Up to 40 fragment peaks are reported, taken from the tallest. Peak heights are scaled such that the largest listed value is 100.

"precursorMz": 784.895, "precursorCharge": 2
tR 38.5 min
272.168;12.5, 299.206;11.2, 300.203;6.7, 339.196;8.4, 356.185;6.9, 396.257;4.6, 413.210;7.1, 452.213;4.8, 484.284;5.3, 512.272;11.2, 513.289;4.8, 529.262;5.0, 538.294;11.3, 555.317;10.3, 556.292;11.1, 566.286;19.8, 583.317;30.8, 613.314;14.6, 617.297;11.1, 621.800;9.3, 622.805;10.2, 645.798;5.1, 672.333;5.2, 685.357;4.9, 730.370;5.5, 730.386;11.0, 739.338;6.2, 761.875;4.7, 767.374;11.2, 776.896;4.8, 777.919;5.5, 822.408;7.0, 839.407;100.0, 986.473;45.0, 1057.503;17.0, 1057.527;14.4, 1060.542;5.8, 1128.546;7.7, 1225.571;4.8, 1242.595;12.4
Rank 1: GLGVNAAFPEGFHPR [99%]
Formula: C72H105N21O19
Calculated monoisotopic mass: 1567.7896 Da
Observed mass: 1567.775 Da
Order taken from the database: G1-V4, P9-E10, F12-H13, P14-R15
Fragment annotation: 272.168 y2, 556.292 y4, 613.314 y5, 839.407 y7, 986.473 y8, 1057.527 y9, 529.262 y9(2+), 1128.546 y10, 1242.595 y11, 621.800 y11(2+), 512.272 b6, 583.317 b7, 730.386 b8, 1225.571 y11-NH3, 566.286 b7-NH3, 484.284 a6, 555.317 a7

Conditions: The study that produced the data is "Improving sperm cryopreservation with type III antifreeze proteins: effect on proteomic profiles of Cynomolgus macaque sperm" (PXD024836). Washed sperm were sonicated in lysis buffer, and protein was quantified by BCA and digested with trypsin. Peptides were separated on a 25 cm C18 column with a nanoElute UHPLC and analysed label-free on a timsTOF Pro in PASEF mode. Experimental condition: organism: Macaca fascicularis; material: sperm. Peptides were generated by digestion with trypsin. Instrument: timsTOF Pro.